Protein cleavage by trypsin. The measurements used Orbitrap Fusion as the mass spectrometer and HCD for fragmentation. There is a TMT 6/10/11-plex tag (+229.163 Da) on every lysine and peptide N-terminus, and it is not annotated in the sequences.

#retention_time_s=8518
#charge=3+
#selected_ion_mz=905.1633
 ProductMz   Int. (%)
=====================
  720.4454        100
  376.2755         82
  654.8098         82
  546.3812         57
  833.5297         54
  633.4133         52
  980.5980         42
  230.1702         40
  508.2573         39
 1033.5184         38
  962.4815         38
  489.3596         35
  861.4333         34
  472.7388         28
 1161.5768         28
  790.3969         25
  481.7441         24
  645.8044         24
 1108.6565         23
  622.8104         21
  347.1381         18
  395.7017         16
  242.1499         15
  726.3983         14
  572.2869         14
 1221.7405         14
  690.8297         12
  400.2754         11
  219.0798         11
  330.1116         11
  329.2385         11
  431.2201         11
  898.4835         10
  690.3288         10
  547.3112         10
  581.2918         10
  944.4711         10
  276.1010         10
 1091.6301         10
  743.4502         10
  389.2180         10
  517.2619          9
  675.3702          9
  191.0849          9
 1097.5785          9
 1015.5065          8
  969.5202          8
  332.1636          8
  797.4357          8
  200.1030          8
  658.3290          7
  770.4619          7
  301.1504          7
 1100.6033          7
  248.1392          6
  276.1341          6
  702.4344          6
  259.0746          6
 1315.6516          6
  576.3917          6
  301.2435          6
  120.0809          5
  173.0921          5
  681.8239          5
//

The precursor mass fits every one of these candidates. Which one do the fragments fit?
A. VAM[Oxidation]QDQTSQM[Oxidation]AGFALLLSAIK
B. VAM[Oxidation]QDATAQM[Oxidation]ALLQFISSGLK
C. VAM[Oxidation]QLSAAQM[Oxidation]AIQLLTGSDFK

Best fit: B

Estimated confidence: near certain
Peaks accounted for: 376.2755 is y1; 489.3596 is y2; 546.3812 is y3; 633.4133 is y4; 720.4454 is y5; 833.5297 is y6; 980.5980 is y7; 1108.6565 is y8; 1221.7405 is y9; 329.2385 is b1; 400.2754 is b2; 547.3112 is b3; 675.3702 is b4; 790.3969 is b5; 861.4333 is b6; 962.4815 is b7; 1033.5184 is b8; 1161.5768 is b9; 702.4344 is y5-H2O; 1091.6301 is y8-NH3; 726.3983 is b5-CH4SO; 797.4357 is b6-CH4SO; 898.4835 is b7-CH4SO; 944.4711 is b7-H2O; 969.5202 is b8-CH4SO; 1015.5065 is b8-H2O; 1097.5785 is b9-CH4SO; 1315.6516 is b11-CH4SO; 301.2435 is a1; 173.0921 is internal AT; 191.0849 is internal AM[Oxidation]-CO; 200.1030 is internal AQ; 219.0798 is internal AM[Oxidation]; 242.1499 is internal LQ; 248.1392 is internal QF-CO; 276.1010 is internal M[Oxidation]Q; 276.1341 is internal QF; 301.1504 is internal TAQ; 332.1636 is internal M[Oxidation]AL; 347.1381 is internal AM[Oxidation]Q; 389.2180 is internal LQF; 120.0809 is immonium F; 230.1702 is tag ion